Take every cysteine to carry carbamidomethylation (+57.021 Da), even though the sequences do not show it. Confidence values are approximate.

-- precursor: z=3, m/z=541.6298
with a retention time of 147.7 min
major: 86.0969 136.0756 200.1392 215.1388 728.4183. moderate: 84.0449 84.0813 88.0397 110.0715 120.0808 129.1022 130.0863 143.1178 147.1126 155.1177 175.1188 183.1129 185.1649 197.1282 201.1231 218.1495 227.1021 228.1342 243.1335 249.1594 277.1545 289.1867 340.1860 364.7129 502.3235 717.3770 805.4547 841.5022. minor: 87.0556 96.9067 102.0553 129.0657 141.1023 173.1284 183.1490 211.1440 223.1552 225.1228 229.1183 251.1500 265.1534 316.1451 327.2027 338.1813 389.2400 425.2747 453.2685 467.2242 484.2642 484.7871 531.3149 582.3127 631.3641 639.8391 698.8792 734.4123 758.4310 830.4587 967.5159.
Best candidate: NLVESLHIADEIAAK (high, 99%)
PTMs: none
Formula: C71H119N19O24
Bond coverage: 9 of 14
Neutral mass: 1621.868 Da
Assignments:
147.11,y1+
218.15,y2+
289.19,y3+
531.31,y5+
717.38,y7+
830.46,y8+
967.52,y9+
484.26,y9++
228.13,b2+
327.20,b3+
129.10,y1-H2O+
130.09,y1-NH3+
201.12,y2-NH3+
639.84,y12-H2O++
87.06,a1+
200.14,a2+
215.14,internal EI-CO
223.16,internal LH-CO
225.12,internal EI-H2O
229.12,internal VE
243.13,internal EI
251.15,internal LH
338.18,internal SLH
467.22,internal ESLH
84.04,E-H2O immonium
84.08,K-NH3 immonium
86.10,L/I immonium
88.04,D immonium
102.06,E immonium
110.07,H immonium

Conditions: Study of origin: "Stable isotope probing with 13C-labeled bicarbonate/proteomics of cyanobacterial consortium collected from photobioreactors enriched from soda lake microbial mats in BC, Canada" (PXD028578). The sample: organism: cyanobacterial consortium (Candidatus Phormidium alkaliphilum with heterotrophic bacteria); material: cell pellet; treatment: 13C-bicarbonate (2% 13C); setting: stirred photobioreactor, 16:8 h light:dark. Protease for the digest: trypsin. Spectra from Q Exactive, fragmentation method HCD.